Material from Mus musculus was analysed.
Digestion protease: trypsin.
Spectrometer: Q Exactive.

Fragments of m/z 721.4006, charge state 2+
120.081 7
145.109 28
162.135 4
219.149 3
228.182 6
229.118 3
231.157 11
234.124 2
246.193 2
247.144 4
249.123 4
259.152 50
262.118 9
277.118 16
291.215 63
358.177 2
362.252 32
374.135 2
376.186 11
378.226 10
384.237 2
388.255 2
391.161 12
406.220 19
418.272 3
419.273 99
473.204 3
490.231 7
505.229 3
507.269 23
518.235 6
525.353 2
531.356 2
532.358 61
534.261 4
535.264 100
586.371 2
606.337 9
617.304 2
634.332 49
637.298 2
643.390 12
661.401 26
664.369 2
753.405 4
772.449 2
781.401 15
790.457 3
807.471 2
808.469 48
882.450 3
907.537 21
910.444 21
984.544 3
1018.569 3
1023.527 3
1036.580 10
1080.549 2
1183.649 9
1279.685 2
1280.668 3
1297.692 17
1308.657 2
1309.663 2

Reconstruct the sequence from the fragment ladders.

In neutral form, the 2+ precursor at m/z 721.4006 has a mass of 1440.787 Da.

Series: y; read from: C-terminus; start: water plus a proton (19.018):
y1 291.215: +272.197 = K(+144.10)
y2 362.252: +71.037 = A
y3 419.273: +57.021 = G
y4 532.358: +113.085 = L/I
y5 661.401: +129.043 = E
y6 808.469: +147.068 = F
y7 907.537: +99.068 = V
y8 1036.580: +129.043 = E
y9 1183.649: +147.069 = F
Subtracting the last y ion from MH+: 258.14 = N with the terminal +144.10

b ions, from the N-terminus, starting at a proton (1.007):
b1 259.152: +258.145 = N with the terminal +144.10
b2 406.220: +147.068 = F
b3 535.264: +129.044 = E
b4 634.332: +99.068 = V
b5 781.401: +147.069 = F
b6 910.444: +129.043 = E
b7 1023.527: +113.083 = L/I
b8 1080.549: +57.022 = G
From the final b ion to the full peptide (MH+, water subtracted): 343.23 = perhaps A + K(+144.10) (order unknown)

Match = (+144.10)-NFEVFEIGAK(+144.10), mass (calc.) = 1440.786 Da. Note that the steps do not separate L from I.

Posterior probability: 99%
Assigned peaks: 291.215 [y1], 362.252 [y2], 419.273 [y3], 532.358 [y4], 661.401 [y5], 808.469 [y6], 907.537 [y7], 1036.580 [y8], 1183.649 [y9], 259.152 [b1], 406.220 [b2], 535.264 [b3], 634.332 [b4], 781.401 [b5], 910.444 [b6], 1023.527 [b7], 1080.549 [b8], 643.390 [y5-H2O], 790.457 [y6-H2O], 1018.569 [y8-H2O], 518.235 [b3-NH3], 617.304 [b4-NH3], 231.157 [a1], 378.226 [a2], 507.269 [a3], 606.337 [a4], 753.405 [a5], 882.450 [a6], 219.149 [internal-VF-CO], 229.118 [internal-EV], 247.144 [internal-VF], 249.123 [internal-FE-CO], 277.118 [internal-FE], 358.177 [internal-FEV-H2O], 376.186 [internal-FEV], 505.229 [internal-EVFE], 120.081 [immonium F], 145.109 [whole tag]